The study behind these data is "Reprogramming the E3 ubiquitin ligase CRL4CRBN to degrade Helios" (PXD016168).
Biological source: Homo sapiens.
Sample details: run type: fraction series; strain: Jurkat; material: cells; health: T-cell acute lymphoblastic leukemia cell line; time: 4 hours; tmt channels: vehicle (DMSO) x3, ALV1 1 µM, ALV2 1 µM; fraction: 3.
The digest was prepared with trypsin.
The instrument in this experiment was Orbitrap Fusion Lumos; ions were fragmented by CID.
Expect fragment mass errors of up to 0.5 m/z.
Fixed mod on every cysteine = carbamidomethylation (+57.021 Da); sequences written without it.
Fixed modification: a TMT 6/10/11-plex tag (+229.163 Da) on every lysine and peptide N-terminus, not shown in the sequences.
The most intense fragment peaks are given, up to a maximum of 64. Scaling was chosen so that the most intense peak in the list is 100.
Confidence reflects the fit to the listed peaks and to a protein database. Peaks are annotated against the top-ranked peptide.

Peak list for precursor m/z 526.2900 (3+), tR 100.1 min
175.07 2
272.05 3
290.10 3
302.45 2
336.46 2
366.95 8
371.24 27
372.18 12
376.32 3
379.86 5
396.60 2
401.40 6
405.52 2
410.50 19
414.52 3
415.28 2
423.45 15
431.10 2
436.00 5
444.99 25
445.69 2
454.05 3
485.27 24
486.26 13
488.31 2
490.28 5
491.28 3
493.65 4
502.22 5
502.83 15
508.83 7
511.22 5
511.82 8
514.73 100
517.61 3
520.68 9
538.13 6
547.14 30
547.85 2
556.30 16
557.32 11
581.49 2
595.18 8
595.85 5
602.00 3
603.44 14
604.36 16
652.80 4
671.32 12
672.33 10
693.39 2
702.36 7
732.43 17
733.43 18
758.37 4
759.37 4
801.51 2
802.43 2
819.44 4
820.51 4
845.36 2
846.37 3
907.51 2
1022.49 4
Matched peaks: 175.07 is y1 +R | 371.24 is y3 +PV | 485.27 is y4 +N | 556.30 is y5 +A | 671.32 is y6 +D | 758.37 is y7 +S | 379.86 is y7(2+) | 845.36 is y8 +S | 423.45 is y8(2+) | 490.28 is b2 +LF | 603.44 is b3 +L | 732.43 is b4 +E | 366.95 is b4(2+) | 819.44 is b5 +S | 511.22 is b7(2+) +SD | 547.14 is b8(2+) +A | 444.99 is b6-H2O(2+) | 502.22 is b7-H2O(2+)
Candidate: LFLESSDANPVR (prob. 99%)
Modified residues: only the fixed ones
Elemental formula: C67[13C]4H114N17[15N]O22
Precursor error: +1.4 ppm
Share of listed intensity explained: 39%
Backbone bonds with an ion: 9 of 11
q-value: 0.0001
From protein: Midasin (MDN1, Q9NU22)
Neutral mass: 1575.848 Da